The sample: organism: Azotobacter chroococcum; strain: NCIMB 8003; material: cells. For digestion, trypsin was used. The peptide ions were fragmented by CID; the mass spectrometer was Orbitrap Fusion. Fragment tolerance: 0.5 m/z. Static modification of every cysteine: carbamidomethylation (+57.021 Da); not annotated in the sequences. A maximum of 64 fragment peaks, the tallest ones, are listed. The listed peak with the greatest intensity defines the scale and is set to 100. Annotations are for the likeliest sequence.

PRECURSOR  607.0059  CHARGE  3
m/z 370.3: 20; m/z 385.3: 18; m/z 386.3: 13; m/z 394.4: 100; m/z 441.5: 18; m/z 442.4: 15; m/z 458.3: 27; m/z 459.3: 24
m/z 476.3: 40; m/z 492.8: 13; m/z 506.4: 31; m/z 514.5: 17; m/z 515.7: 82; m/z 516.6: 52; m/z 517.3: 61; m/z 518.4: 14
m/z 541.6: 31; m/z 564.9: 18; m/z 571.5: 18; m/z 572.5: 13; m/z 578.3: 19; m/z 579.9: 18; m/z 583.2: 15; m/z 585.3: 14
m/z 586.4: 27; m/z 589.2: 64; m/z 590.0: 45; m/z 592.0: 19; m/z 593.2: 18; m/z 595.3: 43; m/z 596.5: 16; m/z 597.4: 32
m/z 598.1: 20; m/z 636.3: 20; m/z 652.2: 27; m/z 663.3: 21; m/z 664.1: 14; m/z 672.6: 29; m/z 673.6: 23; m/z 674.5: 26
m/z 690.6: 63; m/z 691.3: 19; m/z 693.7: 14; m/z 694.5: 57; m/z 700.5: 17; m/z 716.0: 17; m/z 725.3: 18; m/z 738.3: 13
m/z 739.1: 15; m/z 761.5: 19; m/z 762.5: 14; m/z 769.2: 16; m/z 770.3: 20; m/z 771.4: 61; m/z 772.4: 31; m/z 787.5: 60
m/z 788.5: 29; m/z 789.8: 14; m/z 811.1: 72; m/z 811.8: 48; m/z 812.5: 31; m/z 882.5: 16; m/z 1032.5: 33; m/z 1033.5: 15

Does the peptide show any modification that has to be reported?
Yes, it is modified: oxidation on M6.

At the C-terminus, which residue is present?
Arginine (R)

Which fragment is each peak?
m/z 476.3: y4
m/z 589.2: y5 +L
m/z 787.5: y7 +PT
m/z 394.4: y7²⁺
m/z 652.2: y12²⁺
m/z 725.3: y13²⁺ +F
m/z 370.3: b3 +KLQ
m/z 517.3: b4 +F
m/z 761.5: b6 +PM[Oxidation]
m/z 1032.5: b9 +VGD
m/z 672.6: b12²⁺ +PTL
m/z 458.3: y4-H2O
m/z 518.4: b4 isotope
m/z 788.5: y7 isotope
m/z 1033.5: b9 isotope

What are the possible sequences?
KLQFPM[Oxidation]VGDPTLTISR [very strong]

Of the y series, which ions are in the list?
y4, y5, y7, y12 and y13.